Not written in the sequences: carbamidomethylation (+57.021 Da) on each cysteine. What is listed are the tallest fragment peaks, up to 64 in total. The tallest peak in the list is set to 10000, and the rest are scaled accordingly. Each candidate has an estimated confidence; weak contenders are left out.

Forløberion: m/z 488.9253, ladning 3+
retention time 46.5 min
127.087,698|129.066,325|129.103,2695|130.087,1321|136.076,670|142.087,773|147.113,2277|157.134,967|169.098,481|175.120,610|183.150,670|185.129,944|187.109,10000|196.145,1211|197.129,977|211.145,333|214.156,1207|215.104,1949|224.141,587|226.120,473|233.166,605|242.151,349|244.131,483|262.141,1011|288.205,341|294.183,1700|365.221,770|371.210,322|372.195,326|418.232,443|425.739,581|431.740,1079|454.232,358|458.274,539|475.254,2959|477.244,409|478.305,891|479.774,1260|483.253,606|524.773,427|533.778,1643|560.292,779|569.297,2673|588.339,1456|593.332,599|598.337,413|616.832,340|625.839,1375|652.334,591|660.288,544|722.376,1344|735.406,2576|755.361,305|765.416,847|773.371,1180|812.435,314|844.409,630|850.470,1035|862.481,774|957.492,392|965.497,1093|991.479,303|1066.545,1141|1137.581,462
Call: DVIATDKEDIAFK, probability 0.99
Modified residues: none | Share of listed intensity explained: 56% | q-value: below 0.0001 | Observed mass: 1463.754 Da | Stretches of unproven order: D1-V2
Peak identities: 187.11 -> a2, 129.10 -> y1-H2O, 569.30 -> y10++, 147.11 -> y1, 215.10 -> b2, 294.18 -> y2, 533.78 -> y9++, 625.84 -> y11++, 722.38 -> y6, 130.09 -> y1-NH3, 1066.55 -> y9, 965.50 -> y8, 850.47 -> y7, 157.13 -> int IA-CO, 185.13 -> int IA, 478.31 -> y4, 560.29 -> y10-H2O++, 365.22 -> y3, 483.25 -> y8++, 593.33 -> y5, 425.74 -> y7++, 244.13 -> int DK, 1137.58 -> y10, 524.77 -> y9-H2O++, 616.83 -> y11-H2O++
Looks chimeric with: QIFLGGVDK (2+), giving 242.15 -> b2, 262.14 -> y2, 418.23 -> y4, 475.25 -> y5, 588.34 -> y6, 735.41 -> y7

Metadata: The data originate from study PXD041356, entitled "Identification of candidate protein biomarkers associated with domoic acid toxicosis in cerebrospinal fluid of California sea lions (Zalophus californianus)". Sample source (organism): Zalophus californianus. Post-mortem CSF (100 µg protein) lysed in SDS/TEAB, reduced with DTT, alkylated with chloroacetamide, S-Trap trypsin digestion, C18 cleanup; nano-LC C18 65 min gradient on Orbitrap Fusion Lumos, positive mode, DDA with HCD. Conditions of this sample: material: cerebrospinal fluid; setting: stranded animals in rehabilitation, collected post-mortem. Protease used: trypsin. Measured on Orbitrap Fusion Lumos.